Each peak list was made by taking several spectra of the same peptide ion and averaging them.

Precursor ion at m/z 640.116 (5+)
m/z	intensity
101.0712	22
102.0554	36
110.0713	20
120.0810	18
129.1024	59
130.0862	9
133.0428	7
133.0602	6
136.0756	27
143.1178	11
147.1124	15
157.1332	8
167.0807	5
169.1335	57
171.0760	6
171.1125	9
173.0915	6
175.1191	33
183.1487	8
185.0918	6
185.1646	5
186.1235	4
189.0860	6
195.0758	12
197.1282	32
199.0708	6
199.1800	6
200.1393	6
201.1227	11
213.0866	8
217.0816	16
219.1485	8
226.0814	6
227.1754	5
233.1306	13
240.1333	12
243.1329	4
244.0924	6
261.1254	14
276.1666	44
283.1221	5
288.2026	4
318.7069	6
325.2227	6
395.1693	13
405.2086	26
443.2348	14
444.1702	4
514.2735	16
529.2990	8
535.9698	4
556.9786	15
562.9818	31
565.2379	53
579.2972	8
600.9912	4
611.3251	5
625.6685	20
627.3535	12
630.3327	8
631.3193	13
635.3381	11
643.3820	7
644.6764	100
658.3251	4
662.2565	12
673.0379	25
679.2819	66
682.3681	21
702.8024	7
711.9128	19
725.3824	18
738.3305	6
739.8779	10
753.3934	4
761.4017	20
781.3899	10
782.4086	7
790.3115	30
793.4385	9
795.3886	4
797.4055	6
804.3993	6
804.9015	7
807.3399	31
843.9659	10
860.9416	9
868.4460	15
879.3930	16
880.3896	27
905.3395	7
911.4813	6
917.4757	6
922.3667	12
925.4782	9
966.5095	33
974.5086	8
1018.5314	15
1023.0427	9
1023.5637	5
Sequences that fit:
1. PVKEPIPVRPTAHYTMGGIETDQNC[Carbamidomethyl]ETR	confident
Modifications: carbamidomethylation on C25 | Elemental formula: C136H218N40O45S2 | Cleavages seen: 17 of 27 | Source protein: Fumarate reductase flavoprotein subunit (frdA, P00363) | Species: Escherichia coli | Stretches of unproven order: P1-V2, E4-A12, M16-G17
Annotated peaks: 175.1191 = y1, 276.1666 = y2, 405.2086 = y3, 565.2379 = y4, 283.1221 = y4^2+, 679.2819 = y5, 807.3399 = y6, 922.3667 = y7, 197.1282 = b2, 325.2227 = b3, 643.3820 = b12^2+, 711.9128 = b13^2+, 793.4385 = b14^2+, 529.2990 = b14^3+, 843.9659 = b15^2+, 562.9818 = b15^3+, 625.6685 = b17^3+, 966.5095 = b18^2+, 644.6764 = b18^3+, 1023.0427 = b19^2+, 682.3681 = b19^3+, 725.3824 = b20^3+, 797.4055 = b22^3+, 662.2565 = y5-17, 790.3115 = y6-17, 395.1693 = y6-18^2+, 905.3395 = y7-17, 169.1335 = a2, 143.1178 = internal GI-28, 171.1125 = internal GI, 173.0915 = internal TA, 189.0860 = internal TD-28, 199.0708 = internal TD-18, 217.0816 = internal TD, 243.1329 = internal IE, 244.0924 = internal DQ, 101.0712 = immonium Q, 102.0554 = immonium E, 110.0713 = immonium H, 133.0428 = immonium C(cam), 136.0756 = immonium Y

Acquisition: The specimen is from Escherichia coli. Peptides were fragmented with HCD.